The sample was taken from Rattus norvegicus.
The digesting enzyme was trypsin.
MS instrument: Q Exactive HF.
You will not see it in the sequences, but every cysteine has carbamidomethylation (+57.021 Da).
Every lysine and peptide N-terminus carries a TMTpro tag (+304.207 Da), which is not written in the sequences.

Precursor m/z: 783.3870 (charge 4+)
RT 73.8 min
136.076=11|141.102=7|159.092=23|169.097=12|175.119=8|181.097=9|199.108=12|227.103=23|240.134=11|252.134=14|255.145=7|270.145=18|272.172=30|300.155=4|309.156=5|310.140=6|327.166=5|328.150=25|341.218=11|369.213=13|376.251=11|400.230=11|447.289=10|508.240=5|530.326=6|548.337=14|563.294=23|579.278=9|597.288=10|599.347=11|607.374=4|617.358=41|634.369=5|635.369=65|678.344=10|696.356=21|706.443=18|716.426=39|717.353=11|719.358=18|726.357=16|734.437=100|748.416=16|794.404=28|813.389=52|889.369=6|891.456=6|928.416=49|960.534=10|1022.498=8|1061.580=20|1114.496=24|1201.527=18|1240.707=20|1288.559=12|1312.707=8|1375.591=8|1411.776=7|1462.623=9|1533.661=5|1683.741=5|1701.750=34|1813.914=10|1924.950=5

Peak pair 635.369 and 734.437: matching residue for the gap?
Measured gap 99.068 versus residue mass 99.068: a match to valine (V).

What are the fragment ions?
* 175.119 = y1 +R
* 272.172 = y2 +P
* 400.230 = y3 +Q
* 563.294 = y4 +Y
* 726.357 = y5 +Y
* 813.389 = y6 +S
* 928.416 = y7 +D
* 1114.496 = y8 +W
* 1201.527 = y9 +S
* 1288.559 = y10 +S
* 1375.591 = y11 +S
* 1462.623 = y12 +S
* 1533.661 = y13 +A
* 1701.750 = y15 +PA
* 376.251 = b1 +A
* 447.289 = b2 +A
* 548.337 = b3 +T
* 635.369 = b4 +S
* 734.437 = b5 +V
* 960.534 = b7 +PE
* 1061.580 = b8 +T
* 255.145 = y2-NH3
* 1683.741 = y15-H2O
* 530.326 = b3-H2O
* 617.358 = b4-H2O
* 716.426 = b5-H2O
* 1312.707 = b11-H2O
* 1411.776 = b12-H2O
* 607.374 = a4
* 706.443 = a5
* 141.102 = int(PA-CO)
* 169.097 = int(PA)
* 181.097 = int(TP-H2O)
* 199.108 = int(TP)
* 227.103 = int(PE)
* 240.134 = int(PAA)
* 252.134 = int(PTA-H2O)
* 270.145 = int(PTA)
* 300.155 = int(TPT)
* 310.140 = int(PET-H2O)
* 327.166 = int(PAAS)
* 328.150 = int(PET)
* 369.213 = int(PTAV)
* 597.288 = int(PETPTA)
* 136.076 = imm(Y)
* 159.092 = imm(W)

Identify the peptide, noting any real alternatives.
AATSVPETPTAVPAASSSSWDSYYQPR - very high

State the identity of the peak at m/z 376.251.
m/z 376.251, ion b1, the first residue (A), charge 1+.

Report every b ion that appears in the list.
b1, b2, b3, b4, b5, b7 and b8.

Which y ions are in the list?
y1, y2, y3, y4, y5, y6, y7, y8, y9, y10, y11, y12, y13 and y15.

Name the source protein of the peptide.
Phosphatidylserine lipase ABHD16A (Abhd16a, Q6MG55), residues 25 to 51; the same sequence is also encoded elsewhere (other genes: 1).